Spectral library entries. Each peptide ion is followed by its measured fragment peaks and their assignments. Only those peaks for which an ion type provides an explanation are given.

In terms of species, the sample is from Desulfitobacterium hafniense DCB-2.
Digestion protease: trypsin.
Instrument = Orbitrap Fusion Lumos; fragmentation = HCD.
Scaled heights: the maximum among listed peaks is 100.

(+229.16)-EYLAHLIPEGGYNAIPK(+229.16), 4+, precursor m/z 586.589
(110.072, 10) (imm H)
(136.077, 20) (imm Y)
(199.110, 3) (internal PE-28)
(227.105, 5) (internal PE)
(230.173, 9) (tag ion)
(237.170, 11) (y2^2)
(278.116, 5) (internal YN)
(284.127, 5) (internal PEG)
(341.149, 11) (internal PEGG)
(359.217, 2) (b1)
(376.280, 16) (y1)
(422.236, 34) (b5^2)
(473.334, 100) (y2)
(478.779, 24) (b6^2)
(504.214, 4) (internal PEGGY)
(522.282, 5) (b2)
(535.322, 13) (b7^2)
(618.258, 9) (internal PEGGYN)
(635.368, 9) (b3)
(705.393, 10) (b11^2)
(706.404, 33) (b4)
(786.925, 3) (b12^2)
(815.471, 4) (a5)
(843.466, 21) (b5)
(843.947, 4) (b13^2)
(928.556, 2) (a6)
(956.551, 22) (b6)
(1041.641, 2) (a7)
(1069.636, 28) (b7)
Confidence: firm

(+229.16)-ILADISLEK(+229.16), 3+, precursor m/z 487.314
(102.056, 2) (imm E)
(173.130, 15) (internal IS-28)
(183.114, 3) (internal IS-18)
(201.125, 6) (internal IS)
(230.172, 30) (tag ion)
(244.160, 2) (y2-18^2)
(315.262, 7) (a1)
(343.257, 16) (b1)
(376.279, 35) (y1)
(456.342, 16) (b2)
(505.322, 57) (y2)
(527.380, 14) (b3)
(618.407, 16) (y3)
(642.407, 100) (b4)
(687.429, 2) (y4-18)
(705.439, 14) (y4)
(727.496, 3) (a5)
(755.492, 11) (b5)
(824.514, 17) (b6-18)
(842.524, 10) (b6)
Confidence: firm

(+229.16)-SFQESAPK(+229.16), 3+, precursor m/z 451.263
(101.072, 4) (imm Q)
(102.056, 9) (imm E)
(120.082, 8) (imm F)
(230.172, 33) (tag ion)
(237.170, 28) (y2^2)
(289.209, 3) (a1)
(317.205, 22) (b1)
(376.279, 53) (y1)
(436.280, 11) (a2)
(446.264, 4) (b2-18)
(464.275, 49) (b2)
(473.333, 100) (y2)
(544.370, 5) (y3)
(564.339, 10) (a3)
(592.334, 37) (b3)
(631.404, 4) (y4)
(693.383, 10) (a4)
(721.378, 24) (b4)
(780.415, 5) (a5)
(790.399, 20) (b5-18)
(808.410, 12) (b5)
Confidence: firm

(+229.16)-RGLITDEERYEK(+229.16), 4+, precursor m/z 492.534
(102.056, 13) (imm E)
(136.077, 15) (imm Y)
(230.172, 63) (tag ion)
(376.279, 100) (y1)
(426.270, 14) (b2-17)
(443.275, 30) (b6^2)
(477.270, 20) (y5^2)
(505.323, 10) (y2)
(539.355, 20) (b3-17)
(541.792, 13) (y6^2)
(649.831, 14) (y8^2)
(668.385, 10) (y3)
Confidence: firm